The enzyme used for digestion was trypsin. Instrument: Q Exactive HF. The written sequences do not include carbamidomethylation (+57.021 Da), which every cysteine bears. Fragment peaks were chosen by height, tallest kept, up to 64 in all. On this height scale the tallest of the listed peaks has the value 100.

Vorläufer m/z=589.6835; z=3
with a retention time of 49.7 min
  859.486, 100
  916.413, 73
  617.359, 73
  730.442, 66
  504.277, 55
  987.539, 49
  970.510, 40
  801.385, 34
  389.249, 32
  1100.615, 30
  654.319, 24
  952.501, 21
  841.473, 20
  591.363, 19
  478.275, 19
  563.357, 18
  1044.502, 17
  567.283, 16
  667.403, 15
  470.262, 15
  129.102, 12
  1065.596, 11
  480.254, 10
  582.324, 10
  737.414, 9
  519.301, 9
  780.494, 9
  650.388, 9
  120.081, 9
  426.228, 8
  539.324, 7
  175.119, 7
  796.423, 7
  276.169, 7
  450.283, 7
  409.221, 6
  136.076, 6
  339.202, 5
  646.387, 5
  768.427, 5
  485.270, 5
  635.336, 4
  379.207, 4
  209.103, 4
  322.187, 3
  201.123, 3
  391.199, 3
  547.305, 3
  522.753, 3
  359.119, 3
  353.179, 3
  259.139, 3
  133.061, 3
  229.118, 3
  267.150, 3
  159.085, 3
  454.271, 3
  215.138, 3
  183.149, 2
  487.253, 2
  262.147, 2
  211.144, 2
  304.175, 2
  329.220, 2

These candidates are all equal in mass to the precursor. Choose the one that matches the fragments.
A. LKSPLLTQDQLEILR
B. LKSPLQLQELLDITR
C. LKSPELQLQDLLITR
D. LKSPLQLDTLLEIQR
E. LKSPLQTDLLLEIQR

Answer B: LKSPLQLQELLDITR.

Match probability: 99%
Peak annotations:
175.119,y1
276.169,y2
389.249,y3
504.277,y4
617.359,y5
730.442,y6
859.486,y7
987.539,y8
1100.615,y9
329.220,b3
667.403,b6
780.494,b7
519.301,b9++
259.139,y2-NH3
487.253,y4-NH3
841.473,y7-H2O
970.510,y8-NH3
485.270,y8-H2O++
650.388,b6-NH3
183.149,internal PL-CO
201.123,internal LD-CO
211.144,internal PL
215.138,internal IT
229.118,internal LD
339.202,internal PLQ
Apparently also in the isolation window: DQDAFFKDFSSAFSR/3 at m/z 589.94, with b3 359.119, y3 409.221, y4 480.254, y5 567.283, y6 654.319, y7 801.385, y8 916.413, y9 1044.502